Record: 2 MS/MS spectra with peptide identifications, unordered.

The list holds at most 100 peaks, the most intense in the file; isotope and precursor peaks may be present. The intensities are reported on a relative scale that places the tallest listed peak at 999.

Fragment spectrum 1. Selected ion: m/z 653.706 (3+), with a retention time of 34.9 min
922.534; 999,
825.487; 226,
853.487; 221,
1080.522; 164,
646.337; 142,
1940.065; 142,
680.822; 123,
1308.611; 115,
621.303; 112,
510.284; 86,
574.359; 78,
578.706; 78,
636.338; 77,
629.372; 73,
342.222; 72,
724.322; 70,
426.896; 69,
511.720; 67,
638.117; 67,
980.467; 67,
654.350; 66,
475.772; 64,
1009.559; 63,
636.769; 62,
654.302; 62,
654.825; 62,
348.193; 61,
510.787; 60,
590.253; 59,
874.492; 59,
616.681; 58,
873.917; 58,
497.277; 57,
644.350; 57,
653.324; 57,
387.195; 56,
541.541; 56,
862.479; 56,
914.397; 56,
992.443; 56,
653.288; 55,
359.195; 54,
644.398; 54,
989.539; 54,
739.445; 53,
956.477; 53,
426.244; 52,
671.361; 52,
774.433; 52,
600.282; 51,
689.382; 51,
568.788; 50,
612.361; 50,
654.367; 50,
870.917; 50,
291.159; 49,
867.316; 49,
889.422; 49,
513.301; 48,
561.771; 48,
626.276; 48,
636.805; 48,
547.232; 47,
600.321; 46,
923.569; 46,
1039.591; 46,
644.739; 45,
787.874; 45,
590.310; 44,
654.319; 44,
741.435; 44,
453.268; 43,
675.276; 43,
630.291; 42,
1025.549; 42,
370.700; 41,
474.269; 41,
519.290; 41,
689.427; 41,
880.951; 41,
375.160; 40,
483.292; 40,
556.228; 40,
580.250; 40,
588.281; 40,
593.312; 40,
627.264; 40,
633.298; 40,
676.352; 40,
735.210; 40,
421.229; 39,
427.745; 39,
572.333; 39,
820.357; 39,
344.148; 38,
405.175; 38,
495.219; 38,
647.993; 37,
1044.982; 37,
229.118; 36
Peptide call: LQIKGGAANPSPPVGPALGSK
Conf.: 0.90
Competing matches: none found
Peak identities: 572.333 [y6]; 629.372 [y7]; 825.487 [y9]; 922.534 [y10]; 1009.559 [y11]; 739.445 [b8]; 853.487 [b9]; 475.772 [b10++]; 519.290 [b11++]; 510.284 [b11-H2O++]; 510.787 [b11-H2O++ isotope]

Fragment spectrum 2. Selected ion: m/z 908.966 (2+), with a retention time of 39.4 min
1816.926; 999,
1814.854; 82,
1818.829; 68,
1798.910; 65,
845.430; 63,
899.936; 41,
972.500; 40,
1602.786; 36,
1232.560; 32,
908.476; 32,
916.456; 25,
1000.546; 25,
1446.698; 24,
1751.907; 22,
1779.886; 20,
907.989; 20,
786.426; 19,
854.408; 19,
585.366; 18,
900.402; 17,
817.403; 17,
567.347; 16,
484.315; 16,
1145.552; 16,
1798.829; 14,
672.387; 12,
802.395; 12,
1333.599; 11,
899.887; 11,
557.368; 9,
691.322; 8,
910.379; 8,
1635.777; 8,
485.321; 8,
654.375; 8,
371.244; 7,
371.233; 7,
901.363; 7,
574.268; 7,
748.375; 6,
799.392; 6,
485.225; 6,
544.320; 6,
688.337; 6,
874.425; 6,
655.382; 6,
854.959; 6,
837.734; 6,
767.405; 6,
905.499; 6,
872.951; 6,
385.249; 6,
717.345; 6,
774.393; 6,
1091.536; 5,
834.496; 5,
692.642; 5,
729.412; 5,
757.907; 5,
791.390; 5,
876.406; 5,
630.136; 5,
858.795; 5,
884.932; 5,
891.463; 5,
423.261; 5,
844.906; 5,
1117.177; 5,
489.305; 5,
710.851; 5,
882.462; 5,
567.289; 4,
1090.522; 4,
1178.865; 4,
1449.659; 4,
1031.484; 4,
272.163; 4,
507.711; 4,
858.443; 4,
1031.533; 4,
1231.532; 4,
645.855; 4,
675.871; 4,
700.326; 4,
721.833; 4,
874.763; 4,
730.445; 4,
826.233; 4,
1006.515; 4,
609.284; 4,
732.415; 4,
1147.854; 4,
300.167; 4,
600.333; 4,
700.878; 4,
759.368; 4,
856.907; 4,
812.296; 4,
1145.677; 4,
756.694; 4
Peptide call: SIGILTSGGDAPGM[+15.9949]NAAIR
Conf.: 0.90
Competing matches: none found
Peak identities: 544.320 [y5]; 748.375 [y7]; 845.430 [y8]; 916.456 [y9]; 1031.484 [y10]; 1145.552 [y12]; 1232.560 [y13]; 1333.599 [y14]; 1446.698 [y15]; 371.233 [b4]; 484.315 [b5]; 585.366 [b6]; 672.387 [b7]; 729.412 [b8]; 786.426 [b9]; 972.500 [b11]; 567.347 [b6-H2O]; 654.375 [b7-H2O]; 557.368 [a6]; 1816.926 [parent]; 485.321 [b5 isotope]; 655.382 [b7-H2O isotope]

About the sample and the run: Digestion enzyme: trypsin. Note that the instrument was timsTOF Pro.